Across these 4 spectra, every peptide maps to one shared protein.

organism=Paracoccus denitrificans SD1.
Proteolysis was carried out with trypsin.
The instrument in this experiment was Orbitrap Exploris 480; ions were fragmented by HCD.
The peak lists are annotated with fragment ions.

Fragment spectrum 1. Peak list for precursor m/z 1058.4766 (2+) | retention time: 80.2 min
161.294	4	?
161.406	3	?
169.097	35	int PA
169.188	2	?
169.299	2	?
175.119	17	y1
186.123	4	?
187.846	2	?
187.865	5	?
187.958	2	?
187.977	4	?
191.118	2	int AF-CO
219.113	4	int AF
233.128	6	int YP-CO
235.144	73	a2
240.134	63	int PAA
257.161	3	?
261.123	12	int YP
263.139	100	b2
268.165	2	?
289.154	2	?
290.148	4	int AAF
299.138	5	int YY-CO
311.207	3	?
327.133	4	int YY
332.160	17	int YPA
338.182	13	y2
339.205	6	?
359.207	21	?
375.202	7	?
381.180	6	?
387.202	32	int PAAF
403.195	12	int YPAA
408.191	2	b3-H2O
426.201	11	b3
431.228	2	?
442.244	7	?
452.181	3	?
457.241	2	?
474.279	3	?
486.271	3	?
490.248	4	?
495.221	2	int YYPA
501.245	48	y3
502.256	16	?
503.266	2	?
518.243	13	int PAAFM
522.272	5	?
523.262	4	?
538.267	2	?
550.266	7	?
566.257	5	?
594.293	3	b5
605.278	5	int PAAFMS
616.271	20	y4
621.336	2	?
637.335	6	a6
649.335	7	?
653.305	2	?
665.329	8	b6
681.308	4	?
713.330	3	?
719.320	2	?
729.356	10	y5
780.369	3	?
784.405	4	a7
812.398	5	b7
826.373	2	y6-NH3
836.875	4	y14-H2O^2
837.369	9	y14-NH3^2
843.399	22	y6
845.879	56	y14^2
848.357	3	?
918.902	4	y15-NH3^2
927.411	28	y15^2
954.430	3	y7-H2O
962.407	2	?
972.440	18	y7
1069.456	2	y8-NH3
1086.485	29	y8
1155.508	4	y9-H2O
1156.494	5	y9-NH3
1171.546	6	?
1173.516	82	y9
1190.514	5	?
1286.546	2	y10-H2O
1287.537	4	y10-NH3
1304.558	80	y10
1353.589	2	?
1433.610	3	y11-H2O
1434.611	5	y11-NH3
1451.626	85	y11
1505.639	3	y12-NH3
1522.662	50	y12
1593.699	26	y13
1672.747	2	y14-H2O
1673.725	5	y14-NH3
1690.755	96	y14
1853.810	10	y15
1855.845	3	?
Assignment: VYYPAAFMSNENLDYYR
Assignment confidence: firm
Next best: nothing close

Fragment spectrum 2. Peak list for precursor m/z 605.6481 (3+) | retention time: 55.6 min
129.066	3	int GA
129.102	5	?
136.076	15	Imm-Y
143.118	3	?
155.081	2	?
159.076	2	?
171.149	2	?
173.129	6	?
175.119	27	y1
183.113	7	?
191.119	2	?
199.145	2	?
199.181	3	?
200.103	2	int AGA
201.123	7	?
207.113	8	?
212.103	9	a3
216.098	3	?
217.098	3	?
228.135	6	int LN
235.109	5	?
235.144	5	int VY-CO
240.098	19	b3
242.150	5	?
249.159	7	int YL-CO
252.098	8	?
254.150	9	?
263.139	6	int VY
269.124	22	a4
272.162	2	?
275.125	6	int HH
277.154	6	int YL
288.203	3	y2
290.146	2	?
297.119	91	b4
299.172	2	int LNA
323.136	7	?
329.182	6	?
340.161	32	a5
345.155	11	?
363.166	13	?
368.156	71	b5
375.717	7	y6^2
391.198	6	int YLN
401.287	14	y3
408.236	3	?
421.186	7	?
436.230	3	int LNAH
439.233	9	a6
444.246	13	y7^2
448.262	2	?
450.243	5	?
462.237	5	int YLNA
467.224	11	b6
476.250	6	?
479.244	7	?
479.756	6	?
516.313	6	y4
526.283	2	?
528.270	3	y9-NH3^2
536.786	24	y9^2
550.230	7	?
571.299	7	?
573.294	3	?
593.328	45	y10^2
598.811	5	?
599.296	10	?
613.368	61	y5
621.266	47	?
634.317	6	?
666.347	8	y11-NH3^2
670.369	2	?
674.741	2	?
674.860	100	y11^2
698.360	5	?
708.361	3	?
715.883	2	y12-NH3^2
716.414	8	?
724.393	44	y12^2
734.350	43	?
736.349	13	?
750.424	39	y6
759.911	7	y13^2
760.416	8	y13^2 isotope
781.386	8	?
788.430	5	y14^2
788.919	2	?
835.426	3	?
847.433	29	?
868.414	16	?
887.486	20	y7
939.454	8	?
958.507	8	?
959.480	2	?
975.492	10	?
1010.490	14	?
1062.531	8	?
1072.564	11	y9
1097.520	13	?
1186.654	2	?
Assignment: (pyro)-QGAGAVYLNAHHPDILR
Assignment confidence: firm
Next best: nothing close

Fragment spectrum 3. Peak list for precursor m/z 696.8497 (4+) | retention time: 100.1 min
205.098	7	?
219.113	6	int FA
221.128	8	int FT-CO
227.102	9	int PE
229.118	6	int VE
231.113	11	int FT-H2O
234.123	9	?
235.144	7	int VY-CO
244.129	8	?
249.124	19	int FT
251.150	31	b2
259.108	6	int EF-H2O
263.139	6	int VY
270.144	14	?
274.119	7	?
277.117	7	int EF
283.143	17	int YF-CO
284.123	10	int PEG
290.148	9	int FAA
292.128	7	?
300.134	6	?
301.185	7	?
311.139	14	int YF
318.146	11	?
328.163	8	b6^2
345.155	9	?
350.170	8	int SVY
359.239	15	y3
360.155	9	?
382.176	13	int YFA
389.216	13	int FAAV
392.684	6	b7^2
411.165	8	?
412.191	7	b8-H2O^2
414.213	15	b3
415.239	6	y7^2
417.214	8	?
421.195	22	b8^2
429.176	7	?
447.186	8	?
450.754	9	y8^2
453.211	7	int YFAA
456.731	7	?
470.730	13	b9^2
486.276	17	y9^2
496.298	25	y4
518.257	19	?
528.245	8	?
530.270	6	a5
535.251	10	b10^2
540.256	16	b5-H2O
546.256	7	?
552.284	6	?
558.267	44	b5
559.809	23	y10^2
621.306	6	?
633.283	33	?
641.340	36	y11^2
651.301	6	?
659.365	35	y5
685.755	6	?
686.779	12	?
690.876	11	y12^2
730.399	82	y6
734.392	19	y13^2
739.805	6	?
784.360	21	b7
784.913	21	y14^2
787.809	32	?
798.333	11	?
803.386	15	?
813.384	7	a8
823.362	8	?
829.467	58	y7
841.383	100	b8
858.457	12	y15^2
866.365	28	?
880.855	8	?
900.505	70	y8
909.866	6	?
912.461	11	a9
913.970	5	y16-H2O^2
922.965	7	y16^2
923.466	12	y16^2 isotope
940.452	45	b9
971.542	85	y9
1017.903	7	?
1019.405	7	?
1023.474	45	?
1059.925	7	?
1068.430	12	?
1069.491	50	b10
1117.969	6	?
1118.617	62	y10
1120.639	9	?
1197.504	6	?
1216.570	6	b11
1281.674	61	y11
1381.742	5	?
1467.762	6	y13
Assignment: IHYGSPEGVEFTSVYFAAVAYHAIR
Assignment confidence: firm
Next best: nothing close

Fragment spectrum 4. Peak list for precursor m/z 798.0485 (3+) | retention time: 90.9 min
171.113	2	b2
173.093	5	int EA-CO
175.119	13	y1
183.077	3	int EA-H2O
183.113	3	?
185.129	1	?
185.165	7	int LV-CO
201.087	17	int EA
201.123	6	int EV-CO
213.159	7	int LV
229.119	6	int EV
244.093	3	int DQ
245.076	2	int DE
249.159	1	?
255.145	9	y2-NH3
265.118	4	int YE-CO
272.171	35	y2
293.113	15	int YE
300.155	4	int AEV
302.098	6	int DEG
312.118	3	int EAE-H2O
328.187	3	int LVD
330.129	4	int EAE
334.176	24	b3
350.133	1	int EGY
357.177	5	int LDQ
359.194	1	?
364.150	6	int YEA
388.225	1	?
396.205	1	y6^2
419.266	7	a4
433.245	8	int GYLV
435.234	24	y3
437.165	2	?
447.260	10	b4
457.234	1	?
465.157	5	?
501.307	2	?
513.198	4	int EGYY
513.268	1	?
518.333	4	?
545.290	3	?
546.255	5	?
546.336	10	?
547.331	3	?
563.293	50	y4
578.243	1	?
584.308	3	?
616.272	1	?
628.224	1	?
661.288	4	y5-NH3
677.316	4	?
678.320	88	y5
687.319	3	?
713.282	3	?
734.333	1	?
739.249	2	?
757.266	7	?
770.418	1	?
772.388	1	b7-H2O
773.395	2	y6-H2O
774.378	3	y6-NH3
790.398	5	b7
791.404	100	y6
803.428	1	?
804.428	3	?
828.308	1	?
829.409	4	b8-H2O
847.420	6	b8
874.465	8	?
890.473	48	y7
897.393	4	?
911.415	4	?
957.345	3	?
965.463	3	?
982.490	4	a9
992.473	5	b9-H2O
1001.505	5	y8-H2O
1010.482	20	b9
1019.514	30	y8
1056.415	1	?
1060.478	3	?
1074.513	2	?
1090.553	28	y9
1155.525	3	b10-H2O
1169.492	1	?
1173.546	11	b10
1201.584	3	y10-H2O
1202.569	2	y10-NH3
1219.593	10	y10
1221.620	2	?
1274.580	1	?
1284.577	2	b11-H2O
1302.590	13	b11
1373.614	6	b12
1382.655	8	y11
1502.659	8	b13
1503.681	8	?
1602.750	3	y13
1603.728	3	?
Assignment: LGYLVDEGYYEAEVLDQYPR
Assignment confidence: firm
Next best: nothing close

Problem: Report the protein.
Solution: Ribonucleoside-diphosphate reductase (Pden_4377, A1BA97).

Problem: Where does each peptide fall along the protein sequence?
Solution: LGYLVDEGYYEAEVLDQYPR (59-78), QGAGAVYLNAHHPDILR (248-264), IHYGSPEGVEFTSVYFAAVAYHAIR (479-503), VYYPAAFMSNENLDYYR (614-630).

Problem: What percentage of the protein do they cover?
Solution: They cover 11% of the protein, 79 of its 708 residues.